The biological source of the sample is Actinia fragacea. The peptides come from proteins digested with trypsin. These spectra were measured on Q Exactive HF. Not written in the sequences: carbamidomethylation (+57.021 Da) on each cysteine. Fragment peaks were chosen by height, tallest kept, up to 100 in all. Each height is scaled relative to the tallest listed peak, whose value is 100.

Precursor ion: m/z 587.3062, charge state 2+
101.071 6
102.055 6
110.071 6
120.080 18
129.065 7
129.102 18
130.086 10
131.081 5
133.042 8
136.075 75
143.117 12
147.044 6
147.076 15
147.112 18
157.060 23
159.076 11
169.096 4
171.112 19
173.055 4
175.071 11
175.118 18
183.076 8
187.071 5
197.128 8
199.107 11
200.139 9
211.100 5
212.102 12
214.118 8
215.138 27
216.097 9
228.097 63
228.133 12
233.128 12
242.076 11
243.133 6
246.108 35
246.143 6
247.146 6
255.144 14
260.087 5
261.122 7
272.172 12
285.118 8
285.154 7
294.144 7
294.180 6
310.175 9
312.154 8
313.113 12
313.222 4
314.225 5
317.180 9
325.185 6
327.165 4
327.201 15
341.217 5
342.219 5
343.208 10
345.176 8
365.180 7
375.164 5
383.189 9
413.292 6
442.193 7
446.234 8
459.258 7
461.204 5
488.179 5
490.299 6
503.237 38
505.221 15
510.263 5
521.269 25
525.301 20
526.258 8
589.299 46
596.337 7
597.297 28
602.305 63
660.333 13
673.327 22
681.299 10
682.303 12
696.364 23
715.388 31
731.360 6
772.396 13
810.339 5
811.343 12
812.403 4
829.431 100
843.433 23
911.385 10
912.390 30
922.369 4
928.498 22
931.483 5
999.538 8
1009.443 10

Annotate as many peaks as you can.
829.431 = y7, 602.305 = y5, 228.097 = b3-H2O, 503.237 = y4, 246.108 = b3, 715.388 = y6, 157.060 = b2-H2O, 928.498 = y8, 175.118 = y1, 147.076 = a2, 327.201 = int(VNL), 255.144 = y2-NH3, 272.172 = y2, 175.071 = b2, 343.208 = y3, 317.180 = a4, 999.538 = y9, 345.176 = b4, 133.042 = Imm-C(cam), 442.193 = b5-NH3, 285.154 = int(AVN), 327.165 = b4-H2O, 812.403 = y7-NH3

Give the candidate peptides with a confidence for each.
SSAVNLVCAPR
Chance of being right: 0.99

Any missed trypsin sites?
No.

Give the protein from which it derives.
Chymotrypsinogen B-like (LOC116307993, A0A6P8J8U4, Actinia tenebrosa), residues 130 to 140.

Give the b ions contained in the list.
b2, b3 and b4.

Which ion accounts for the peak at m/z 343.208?
The signal at m/z 343.208 corresponds to y3, namely the last 3 residues (APR), charge 1+.